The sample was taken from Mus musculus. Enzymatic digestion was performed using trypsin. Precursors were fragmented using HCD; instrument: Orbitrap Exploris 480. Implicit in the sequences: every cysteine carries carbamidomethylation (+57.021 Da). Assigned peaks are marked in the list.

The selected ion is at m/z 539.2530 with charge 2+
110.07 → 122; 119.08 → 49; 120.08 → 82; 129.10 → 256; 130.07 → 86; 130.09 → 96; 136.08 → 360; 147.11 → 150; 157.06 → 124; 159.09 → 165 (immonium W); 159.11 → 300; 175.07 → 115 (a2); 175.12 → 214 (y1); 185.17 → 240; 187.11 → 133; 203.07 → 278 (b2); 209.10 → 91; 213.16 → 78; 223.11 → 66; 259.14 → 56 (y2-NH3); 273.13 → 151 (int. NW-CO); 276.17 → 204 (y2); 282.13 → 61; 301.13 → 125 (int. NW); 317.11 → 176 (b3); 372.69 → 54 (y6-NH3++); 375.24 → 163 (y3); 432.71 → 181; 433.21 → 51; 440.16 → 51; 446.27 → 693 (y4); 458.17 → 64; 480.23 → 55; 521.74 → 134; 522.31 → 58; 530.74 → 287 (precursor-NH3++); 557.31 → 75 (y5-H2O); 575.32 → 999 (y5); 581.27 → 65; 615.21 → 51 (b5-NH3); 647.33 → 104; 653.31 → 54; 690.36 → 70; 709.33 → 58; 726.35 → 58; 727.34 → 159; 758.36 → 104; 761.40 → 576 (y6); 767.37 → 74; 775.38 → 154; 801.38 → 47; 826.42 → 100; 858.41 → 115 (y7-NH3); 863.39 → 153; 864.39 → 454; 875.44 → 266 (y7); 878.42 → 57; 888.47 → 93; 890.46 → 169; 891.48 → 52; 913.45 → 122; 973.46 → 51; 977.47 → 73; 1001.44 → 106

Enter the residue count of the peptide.
Number of residues: 9.

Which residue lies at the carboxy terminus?
Arginine, written R.

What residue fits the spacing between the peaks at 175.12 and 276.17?
The spacing of 101.05 matches threonine (T), whose residue mass is 101.05.

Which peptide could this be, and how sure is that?
SDNWEAVTR (very strong)